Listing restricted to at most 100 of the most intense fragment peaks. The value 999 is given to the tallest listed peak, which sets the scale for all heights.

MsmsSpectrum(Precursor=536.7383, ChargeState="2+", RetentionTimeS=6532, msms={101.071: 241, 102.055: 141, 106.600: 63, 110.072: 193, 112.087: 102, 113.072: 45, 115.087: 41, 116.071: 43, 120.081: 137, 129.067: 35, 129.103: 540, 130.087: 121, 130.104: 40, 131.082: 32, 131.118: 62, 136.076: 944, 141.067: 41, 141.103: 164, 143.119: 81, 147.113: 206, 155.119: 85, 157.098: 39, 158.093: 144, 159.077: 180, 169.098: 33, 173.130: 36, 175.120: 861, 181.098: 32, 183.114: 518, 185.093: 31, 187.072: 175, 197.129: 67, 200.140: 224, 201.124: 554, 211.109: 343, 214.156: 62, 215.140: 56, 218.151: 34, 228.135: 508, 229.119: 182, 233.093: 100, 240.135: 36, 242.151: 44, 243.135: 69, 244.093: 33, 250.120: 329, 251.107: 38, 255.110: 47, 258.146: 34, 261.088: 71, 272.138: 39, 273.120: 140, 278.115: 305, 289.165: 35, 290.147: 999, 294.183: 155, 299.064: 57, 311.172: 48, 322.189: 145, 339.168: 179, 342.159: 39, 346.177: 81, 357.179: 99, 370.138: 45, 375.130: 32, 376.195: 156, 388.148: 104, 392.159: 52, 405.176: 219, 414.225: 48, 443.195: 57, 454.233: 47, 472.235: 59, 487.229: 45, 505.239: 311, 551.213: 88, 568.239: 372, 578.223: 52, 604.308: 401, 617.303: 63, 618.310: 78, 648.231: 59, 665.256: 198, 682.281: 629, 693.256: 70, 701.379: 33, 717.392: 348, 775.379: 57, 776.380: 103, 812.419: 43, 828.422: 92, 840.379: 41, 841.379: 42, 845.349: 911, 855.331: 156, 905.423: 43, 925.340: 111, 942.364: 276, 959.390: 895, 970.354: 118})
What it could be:
1. LNYNYN(deam)DR: secure, 99%
PTMs: deamidation on N6
Formula: C46H65N13O17
Precursor error: -0.1 ppm
Share of listed intensity explained: 53%
Bond coverage: 7 of 7
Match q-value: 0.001
Labelled peaks: 290.15 [y(2)] | 136.08 [Imm-Y] | 845.35 [y(6)] | 959.39 [y(7)] | 175.12 [y(1)] | 682.28 [y(5)] | 228.14 [b(2)] | 568.24 [y(4)] | 211.11 [b(2)-17] | 250.12 [internal-NY-28] | 505.24 [b(4)] | 278.12 [internal-NY] | 942.36 [y(7)-17] | 200.14 [a(2)] | 405.18 [y(3)] | 665.26 [y(5)-17] | 158.09 [y(1)-17] | 273.12 [y(2)-17] | 388.15 [y(3)-17] | 112.09 [Imm-R-17] | 551.21 [y(4)-17] | 392.16 [internal-NYN] | 487.23 [b(4)-18] | 272.14 [y(2)-18]

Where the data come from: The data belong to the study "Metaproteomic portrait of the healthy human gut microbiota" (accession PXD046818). Digestion: trypsin. Fragment spectra were generated by HCD and measured on orbitrap.